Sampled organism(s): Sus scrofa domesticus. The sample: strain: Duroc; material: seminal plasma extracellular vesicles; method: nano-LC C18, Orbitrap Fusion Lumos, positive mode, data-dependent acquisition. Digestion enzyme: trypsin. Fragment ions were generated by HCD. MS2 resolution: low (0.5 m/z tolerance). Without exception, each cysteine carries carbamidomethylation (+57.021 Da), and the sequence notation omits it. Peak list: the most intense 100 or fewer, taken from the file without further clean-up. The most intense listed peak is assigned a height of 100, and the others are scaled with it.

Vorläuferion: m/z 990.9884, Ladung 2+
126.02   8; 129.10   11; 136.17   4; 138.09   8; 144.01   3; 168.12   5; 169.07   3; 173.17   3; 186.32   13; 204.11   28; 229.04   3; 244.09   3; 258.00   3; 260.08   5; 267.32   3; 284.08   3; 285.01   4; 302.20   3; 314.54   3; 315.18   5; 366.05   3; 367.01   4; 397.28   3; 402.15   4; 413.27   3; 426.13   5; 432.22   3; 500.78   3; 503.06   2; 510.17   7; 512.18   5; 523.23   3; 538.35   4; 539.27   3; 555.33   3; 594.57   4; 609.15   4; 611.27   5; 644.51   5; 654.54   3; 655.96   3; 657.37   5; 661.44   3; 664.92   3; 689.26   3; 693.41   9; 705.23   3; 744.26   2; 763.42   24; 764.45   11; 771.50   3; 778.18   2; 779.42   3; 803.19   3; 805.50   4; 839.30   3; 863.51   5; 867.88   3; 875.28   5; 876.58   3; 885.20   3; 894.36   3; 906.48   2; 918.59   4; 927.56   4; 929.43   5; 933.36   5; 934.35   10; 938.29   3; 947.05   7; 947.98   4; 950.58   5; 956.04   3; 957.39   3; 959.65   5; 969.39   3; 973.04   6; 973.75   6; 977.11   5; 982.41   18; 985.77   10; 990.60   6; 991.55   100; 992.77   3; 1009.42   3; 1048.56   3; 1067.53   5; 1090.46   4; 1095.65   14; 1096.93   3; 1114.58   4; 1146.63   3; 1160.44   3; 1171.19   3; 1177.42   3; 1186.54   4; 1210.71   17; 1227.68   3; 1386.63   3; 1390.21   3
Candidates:
1) GKEYVEVQDGLPGAGNYGK, probability 99%
Molecular formula: C87H133N23O30 | Calculated mass: 1979.9589 Da | Precursor mass error: +1.7 ppm | Matched intensity: 21% | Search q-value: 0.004
Assigned peaks: 129.10 (y1-H2O), 136.17 (Y immonium), 168.12 (b2-H2O), 186.32 (b2), 204.11 (y2), 315.18 (b3), 367.01 (y3), 538.35 (y5), 609.15 (y6), 689.26 (b6-NH3), 763.42 (y8), 764.45 (y8 isotope), 805.50 (b7), 876.58 (y9)